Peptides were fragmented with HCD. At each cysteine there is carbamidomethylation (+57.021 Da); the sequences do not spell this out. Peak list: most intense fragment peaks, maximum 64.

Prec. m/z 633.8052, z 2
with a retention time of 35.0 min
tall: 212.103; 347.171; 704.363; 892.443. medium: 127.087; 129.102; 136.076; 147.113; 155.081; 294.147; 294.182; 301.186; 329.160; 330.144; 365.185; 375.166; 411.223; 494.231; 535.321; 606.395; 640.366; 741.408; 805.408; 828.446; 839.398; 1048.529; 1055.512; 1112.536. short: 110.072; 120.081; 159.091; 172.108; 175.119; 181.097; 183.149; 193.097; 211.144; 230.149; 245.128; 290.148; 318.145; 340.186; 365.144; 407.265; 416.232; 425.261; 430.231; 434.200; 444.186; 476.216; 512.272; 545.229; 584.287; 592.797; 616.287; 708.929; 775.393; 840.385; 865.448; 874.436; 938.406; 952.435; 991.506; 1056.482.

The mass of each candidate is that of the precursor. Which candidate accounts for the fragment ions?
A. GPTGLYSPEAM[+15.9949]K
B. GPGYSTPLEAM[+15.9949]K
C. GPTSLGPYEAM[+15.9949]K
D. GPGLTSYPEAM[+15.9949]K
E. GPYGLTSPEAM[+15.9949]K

Final answer: B, GPGYSTPLEAM[+15.9949]K. Totals of matched b and y ions: 6 for A, 12 for B, 6 for C, 8 for D and 9 for E.

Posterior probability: 99%
Annotated peaks: a_2 (127.087), y_1-H2O (129.102), Y immonium (136.076), y_1 (147.113), b_2 (155.081), PL-CO internal (183.149), PL internal (211.144), b_3 (212.103), y_2-CH4SO (230.149), y_2 (294.147), y_3-CH4SO (301.186), PGY internal (318.145), PLE internal (340.186), a_4 (347.171), y_3 (365.185), b_4 (375.166), PLEA internal (411.223), y_4-CH4SO (430.231), b_5-H2O (444.186), y_4-H2O (476.216), y_4 (494.231), b_6-H2O (545.229), y_6-CH4SO (640.366), y_6 (704.363), y_7-CH4SO (741.408), y_7 (805.408), y_8-CH4SO (828.446), y_8-H2O (874.436), y_8 (892.443), y_9-CH4SO (991.506), y_10-CH4SO (1048.529), y_9 (1055.512), y_10 (1112.536)